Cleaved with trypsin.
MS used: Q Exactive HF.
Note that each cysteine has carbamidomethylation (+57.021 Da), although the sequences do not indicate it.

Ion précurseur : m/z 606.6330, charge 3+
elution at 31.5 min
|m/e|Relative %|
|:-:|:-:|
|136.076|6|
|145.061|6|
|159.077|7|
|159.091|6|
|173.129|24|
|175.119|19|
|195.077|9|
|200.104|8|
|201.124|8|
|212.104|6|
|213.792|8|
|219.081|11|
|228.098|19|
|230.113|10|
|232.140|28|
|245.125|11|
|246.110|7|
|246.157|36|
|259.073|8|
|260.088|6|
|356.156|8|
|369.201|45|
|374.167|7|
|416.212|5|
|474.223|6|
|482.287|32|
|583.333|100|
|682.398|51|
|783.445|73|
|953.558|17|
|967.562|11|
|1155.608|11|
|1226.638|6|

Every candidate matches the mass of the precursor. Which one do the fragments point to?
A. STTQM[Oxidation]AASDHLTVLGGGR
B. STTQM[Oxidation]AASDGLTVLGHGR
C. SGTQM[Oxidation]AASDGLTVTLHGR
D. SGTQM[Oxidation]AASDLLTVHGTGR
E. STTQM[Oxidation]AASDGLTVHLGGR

Option C: SGTQM[Oxidation]AASDGLTVTLHGR. Match counts for b and y ions: 2 for A, 3 for B, 13 for C, 8 for D and 2 for E.

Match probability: 0.99
Explained peaks:
mz,ion
583.333,y(5)
783.445,y(7)
682.398,y(6)
369.201,y(3)
482.287,y(4)
232.140,y(2)
173.129,TV-CO internal
228.098,b(3)-H2O
175.119,y(1)
953.558,y(9)
1155.608,y(11)
219.081,M[Oxidation]A internal
230.113,TQ internal
356.156,b(4)-H2O
201.124,TV internal
159.077,GT internal
246.110,b(3)
374.167,b(4)
1226.638,y(12)
260.088,SDG internal
212.104,TQ-H2O internal
145.061,b(2)